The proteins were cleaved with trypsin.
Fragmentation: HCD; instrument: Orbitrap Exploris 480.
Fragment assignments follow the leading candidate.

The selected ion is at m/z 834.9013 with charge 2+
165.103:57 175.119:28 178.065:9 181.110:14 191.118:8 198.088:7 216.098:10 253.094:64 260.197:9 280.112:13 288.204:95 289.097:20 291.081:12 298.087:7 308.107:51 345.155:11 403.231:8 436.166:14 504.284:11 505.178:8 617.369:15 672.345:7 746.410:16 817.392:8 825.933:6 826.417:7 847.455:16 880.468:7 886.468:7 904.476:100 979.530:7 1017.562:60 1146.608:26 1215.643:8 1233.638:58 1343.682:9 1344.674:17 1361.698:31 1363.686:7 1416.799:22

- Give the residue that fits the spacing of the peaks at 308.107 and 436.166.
  A gap of 128.059 fits glutamine (Q), residue mass 128.059.

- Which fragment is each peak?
  175.119 y1 +R
288.204 y2 +I
403.231 y3 +D
504.284 y4 +T
617.369 y5 +L
746.410 y6 +E
847.455 y7 +T
904.476 y8 +G
1017.562 y9 +L
1146.608 y10 +E
1233.638 y11 +S
1361.698 y12 +Q
308.107 b2 +FC[+57.0215]
436.166 b3 +Q
886.468 y8-H2O
1343.682 y12-H2O
1344.674 y12-NH3
672.345 y12-H2O^2
280.112 a2
198.088 int(QS-H2O)
216.098 int(QS)
289.097 int(C[+57.0215]Q)

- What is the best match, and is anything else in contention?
  FC[+57.0215]QSELGTELTDIR
Assignment confidence: very high, 99%
Other contenders: none close

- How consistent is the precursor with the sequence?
  The expected m/z is 834.8985, making the error +3.3 ppm.

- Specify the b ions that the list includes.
  b2 and b3.